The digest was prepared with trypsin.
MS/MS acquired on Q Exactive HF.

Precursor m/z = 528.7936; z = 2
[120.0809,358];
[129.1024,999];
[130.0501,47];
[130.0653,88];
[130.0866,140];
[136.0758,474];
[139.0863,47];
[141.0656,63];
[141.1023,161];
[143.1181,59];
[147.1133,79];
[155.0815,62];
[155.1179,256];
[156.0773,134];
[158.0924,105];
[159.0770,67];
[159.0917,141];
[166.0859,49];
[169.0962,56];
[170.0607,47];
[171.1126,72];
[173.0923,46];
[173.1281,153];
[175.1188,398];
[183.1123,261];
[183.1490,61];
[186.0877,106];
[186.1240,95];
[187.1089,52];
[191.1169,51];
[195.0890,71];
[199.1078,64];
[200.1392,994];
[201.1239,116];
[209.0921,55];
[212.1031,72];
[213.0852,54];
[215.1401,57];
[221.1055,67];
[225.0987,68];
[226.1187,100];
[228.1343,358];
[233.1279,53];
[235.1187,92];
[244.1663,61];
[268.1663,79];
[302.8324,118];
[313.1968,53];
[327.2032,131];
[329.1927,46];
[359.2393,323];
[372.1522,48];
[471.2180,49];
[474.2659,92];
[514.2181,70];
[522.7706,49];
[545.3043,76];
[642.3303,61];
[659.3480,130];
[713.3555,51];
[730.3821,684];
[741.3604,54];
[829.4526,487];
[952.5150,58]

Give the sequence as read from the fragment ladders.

A neutral mass of 1055.573 Da follows from the precursor at m/z 528.7936 with charge 2+.

y ions: C-terminus first, starting mass water plus a proton (19.018):
y1 175.1188: +156.1010 = R
y3 359.2393: +184.1205 = possibly A + L/I (order not shown)
y4 474.2659: +115.0266 = D
y5 545.3043: +71.0384 = A
y6 659.3480: +114.0437 = N
y7 730.3821: +71.0341 = A
y8 829.4526: +99.0705 = V
Subtract the last y ion from the whole peptide (MH+): 227.13 = possibly A + R, or L/I + N, or Q + V (order not shown)

b fragments, read from the N-terminus, starting with one proton (1.007):
b2 228.1343: +227.1270 = possibly A + R, or L/I + N, or Q + V (order not shown)
b3 327.2032: +99.0689 = V

These steps get as far as (227.1270 Da)VANAD(184.1205 Da)R, leaving the gaps open.

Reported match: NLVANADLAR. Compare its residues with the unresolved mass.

227.1270 = NL (calculated 227.127)
184.1205 = LA (calculated 184.121)
Total: 1055.572 Da calculated, 1055.573 Da from the precursor.

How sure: 99%
Identified fragments:
a2 200.1392
y7 730.3821
y8 829.4526
y1 175.1188
b2 228.1343
y3 359.2393
b3 327.2032
y6 659.3480
int. AN 186.0877
y1-NH3 158.0924
y4 474.2659
y5 545.3043
int. VA 171.1126
int. VA-CO 143.1181
y7-NH3 713.3555
int. ANAD 372.1522